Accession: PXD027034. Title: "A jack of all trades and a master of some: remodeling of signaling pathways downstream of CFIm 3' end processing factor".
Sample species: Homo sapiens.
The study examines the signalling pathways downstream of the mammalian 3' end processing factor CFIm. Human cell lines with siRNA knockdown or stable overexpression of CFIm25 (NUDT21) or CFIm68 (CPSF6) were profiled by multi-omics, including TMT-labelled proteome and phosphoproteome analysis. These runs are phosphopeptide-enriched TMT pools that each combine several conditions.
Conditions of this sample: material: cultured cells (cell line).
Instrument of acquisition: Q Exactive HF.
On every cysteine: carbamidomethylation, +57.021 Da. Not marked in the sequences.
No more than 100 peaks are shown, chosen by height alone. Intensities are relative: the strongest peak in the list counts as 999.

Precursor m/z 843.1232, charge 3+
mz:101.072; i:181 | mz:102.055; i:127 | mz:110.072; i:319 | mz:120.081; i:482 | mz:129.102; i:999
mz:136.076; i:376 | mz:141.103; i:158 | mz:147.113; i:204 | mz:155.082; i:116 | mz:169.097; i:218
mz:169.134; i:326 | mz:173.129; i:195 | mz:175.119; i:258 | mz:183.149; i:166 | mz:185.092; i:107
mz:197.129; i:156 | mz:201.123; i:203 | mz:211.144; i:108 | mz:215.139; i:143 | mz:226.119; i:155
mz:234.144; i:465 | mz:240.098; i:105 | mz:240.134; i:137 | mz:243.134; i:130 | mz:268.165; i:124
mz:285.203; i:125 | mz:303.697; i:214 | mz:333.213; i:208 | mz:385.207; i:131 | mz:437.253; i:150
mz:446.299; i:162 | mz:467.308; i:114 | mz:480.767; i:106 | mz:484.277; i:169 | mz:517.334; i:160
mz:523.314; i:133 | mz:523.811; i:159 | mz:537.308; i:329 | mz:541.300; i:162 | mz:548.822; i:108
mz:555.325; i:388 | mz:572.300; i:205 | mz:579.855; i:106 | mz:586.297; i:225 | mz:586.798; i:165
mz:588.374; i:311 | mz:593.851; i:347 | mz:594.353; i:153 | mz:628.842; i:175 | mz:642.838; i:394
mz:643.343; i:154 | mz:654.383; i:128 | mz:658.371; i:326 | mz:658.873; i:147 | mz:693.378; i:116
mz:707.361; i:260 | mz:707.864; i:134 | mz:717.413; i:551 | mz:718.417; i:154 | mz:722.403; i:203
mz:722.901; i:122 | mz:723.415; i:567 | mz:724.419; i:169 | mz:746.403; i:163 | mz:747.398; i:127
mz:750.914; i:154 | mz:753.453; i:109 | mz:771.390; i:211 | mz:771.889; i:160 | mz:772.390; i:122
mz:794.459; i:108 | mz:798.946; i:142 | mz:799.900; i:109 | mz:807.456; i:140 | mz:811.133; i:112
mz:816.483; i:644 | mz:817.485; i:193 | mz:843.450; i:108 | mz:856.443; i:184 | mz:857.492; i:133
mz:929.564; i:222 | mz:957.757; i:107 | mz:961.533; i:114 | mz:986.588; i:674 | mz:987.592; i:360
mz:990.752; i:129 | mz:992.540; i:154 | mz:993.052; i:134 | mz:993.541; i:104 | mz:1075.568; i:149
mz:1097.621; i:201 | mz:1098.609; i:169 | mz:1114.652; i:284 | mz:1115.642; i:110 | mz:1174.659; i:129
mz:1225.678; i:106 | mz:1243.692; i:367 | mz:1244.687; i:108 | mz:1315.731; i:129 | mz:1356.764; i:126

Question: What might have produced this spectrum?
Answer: KRS[Phospho]IKYDSLLEQGLVEAALVSK (almost certain)

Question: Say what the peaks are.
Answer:
147.113 → y1
234.144 → y2
333.213 → y3
446.299 → y4
517.334 → y5
588.374 → y6
717.413 → y7
816.483 → y8
929.564 → y9
986.588 → y10
1114.652 → y11
1243.692 → y12
1356.764 → y13
285.203 → b2
693.378 → b5
856.443 → b6
586.297 → b9++
642.838 → b10++
707.361 → b11++
771.390 → b12++
799.900 → b13++
129.102 → y1-H2O
215.139 → y4-NH3++
1097.621 → y11-NH3
548.822 → y11-H2O++
1225.678 → y12-H2O
467.308 → b4-H3PO4
437.253 → b7-H3PO4++
480.767 → b8-H3PO4++
537.308 → b9-H3PO4++
593.851 → b10-H3PO4++
1315.731 → b11-H3PO4
658.371 → b11-H3PO4++
722.403 → b12-H3PO4++
750.914 → b13-H3PO4++
807.456 → b14-H3PO4++
992.540 → b18-H3PO4++
173.129 → int SL-CO
201.123 → int SL
243.134 → int LE
385.207 → int EAAL
484.277 → int LLEQ
101.072 → Q immonium
102.055 → E immonium
136.076 → Y immonium
586.798 → b9++ iso1
594.353 → b10-H3PO4++ iso1
643.343 → b10++ iso1
658.873 → b11-H3PO4++ iso1
707.864 → b11++ iso1
718.417 → y7 iso1
722.901 → b12-H3PO4++ iso1
771.889 → b12++ iso1
772.390 → b12++ iso2
817.485 → y8 iso1
987.592 → y10 iso1
993.052 → b18-H3PO4++ iso1
993.541 → b18-H3PO4++ iso2
1098.609 → y11-NH3 iso1
1115.642 → y11 iso1
1244.687 → y12 iso1

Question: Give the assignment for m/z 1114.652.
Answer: The peak at m/z 1114.652 belongs to y11, i.e. the last 11 residues (QGLVEAALVSK), charge 1+.

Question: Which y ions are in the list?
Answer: y1, y2, y3, y4, y5, y6, y7, y8, y9, y10, y11, y12 and y13.

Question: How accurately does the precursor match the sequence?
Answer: The theoretical value, m/z 843.1226, yields a relative error of +0.8 ppm.

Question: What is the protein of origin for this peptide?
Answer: Histone-lysine N-methyltransferase NSD2 (NSD2, O96028), residues 170 to 191.